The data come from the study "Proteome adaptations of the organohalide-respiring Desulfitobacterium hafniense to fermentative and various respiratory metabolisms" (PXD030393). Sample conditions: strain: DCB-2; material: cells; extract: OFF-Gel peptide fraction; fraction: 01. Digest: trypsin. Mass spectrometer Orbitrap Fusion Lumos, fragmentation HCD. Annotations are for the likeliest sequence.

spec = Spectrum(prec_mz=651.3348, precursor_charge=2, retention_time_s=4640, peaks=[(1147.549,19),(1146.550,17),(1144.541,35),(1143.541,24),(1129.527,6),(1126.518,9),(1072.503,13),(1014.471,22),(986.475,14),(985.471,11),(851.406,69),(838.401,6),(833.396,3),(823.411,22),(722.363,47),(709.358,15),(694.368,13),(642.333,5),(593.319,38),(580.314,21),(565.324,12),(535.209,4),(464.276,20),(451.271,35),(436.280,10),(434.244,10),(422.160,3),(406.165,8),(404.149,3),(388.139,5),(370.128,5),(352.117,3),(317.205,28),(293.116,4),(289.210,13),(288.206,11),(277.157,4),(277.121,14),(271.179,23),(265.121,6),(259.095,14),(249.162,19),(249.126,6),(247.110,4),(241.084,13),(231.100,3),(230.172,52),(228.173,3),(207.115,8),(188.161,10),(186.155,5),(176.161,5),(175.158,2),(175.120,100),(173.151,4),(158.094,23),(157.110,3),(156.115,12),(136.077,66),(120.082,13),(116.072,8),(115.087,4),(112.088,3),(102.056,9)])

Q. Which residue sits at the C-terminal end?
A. It is arginine (R).

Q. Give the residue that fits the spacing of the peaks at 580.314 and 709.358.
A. They sit 129.044 apart, and that matches glutamate (E) (residue mass 129.043).

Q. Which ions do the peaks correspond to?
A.
175.120: y1
851.406: b5
136.077: immonium Y
230.172: cleaved tag
722.363: b4
593.319: b3
451.271: y3
317.205: b1
271.179: y2-NH3
158.094: y1-NH3
1014.471: b6
823.411: a5
580.314: y4
464.276: b2
249.162: int. YL-CO
709.358: y5
986.475: a6
277.121: int. FE
259.095: int. EE
694.368: a4
241.084: int. EE-H2O
289.210: a1
120.082: immonium F
565.324: a3
288.206: y2
985.471: y7
436.280: a2
434.244: y3-NH3
102.056: immonium E
406.165: int. FEE
249.126: int. FE-CO
838.401: y6
265.121: int. EY-CO
388.139: int. EEE
370.128: int. EEE-H2O
642.333: prec-H2O²⁺
277.157: int. YL
535.209: int. FEEE
293.116: int. EY
112.088: immonium R-NH3
422.160: int. EEY
833.396: b5-H2O
157.110: y1-H2O
231.100: int. EE-CO
404.149: int. EEY-H2O

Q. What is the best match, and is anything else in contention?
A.
1) [TMT6plex]-SFEEEYLR, probability 0.99

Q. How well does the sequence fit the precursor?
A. With a calculated m/z of 651.3324, the error comes to +3.7 ppm.

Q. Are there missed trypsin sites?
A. No.

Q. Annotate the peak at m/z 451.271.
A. m/z 451.271 is y3: the last 3 residues (YLR), charge 1+.